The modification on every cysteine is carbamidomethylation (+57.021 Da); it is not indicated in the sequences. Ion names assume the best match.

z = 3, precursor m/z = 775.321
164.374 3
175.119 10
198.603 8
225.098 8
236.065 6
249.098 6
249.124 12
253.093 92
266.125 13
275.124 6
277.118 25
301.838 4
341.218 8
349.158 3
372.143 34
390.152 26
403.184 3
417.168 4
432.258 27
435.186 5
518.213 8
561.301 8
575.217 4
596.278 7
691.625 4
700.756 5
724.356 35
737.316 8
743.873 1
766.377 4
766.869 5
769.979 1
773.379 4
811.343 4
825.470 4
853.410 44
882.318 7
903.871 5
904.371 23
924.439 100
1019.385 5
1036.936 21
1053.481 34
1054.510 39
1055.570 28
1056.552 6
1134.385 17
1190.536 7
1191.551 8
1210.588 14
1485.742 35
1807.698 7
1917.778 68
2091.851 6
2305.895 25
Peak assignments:
175.119	y1
432.258	y4
561.301	y5
724.356	y6
853.410	y7
924.439	y8
1053.481	y9
1190.536	y10
903.871	y16^2+
253.093	b2
390.152	b3
518.213	b4
1019.385	b9
700.756	b12^2+
882.318	b15^2+
1917.778	y17-17
372.143	b3-18
225.098	a2
266.125	internal HQ
275.124	internal HH
403.184	internal HHQ
Peptide matches:
#1 DHHQGEGEEDHEAEYEGSLR (high)
PTMs: none | Calculated mass: 2322.9374 Da | Share of listed intensity explained: 60% | Bond coverage: 12 of 19 | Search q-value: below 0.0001 | Measured neutral mass: 2322.941 Da

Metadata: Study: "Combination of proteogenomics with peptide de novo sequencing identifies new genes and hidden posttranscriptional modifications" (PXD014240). This one is from Sordaria macrospora. Sample details: strain: R19027 (wild type); genotype: wild type; genome: PRJNA391581; material: mycelium; time: 7 days; medium: BMM liquid medium; method: trypsin digestion, pH 8. enzyme=trypsin.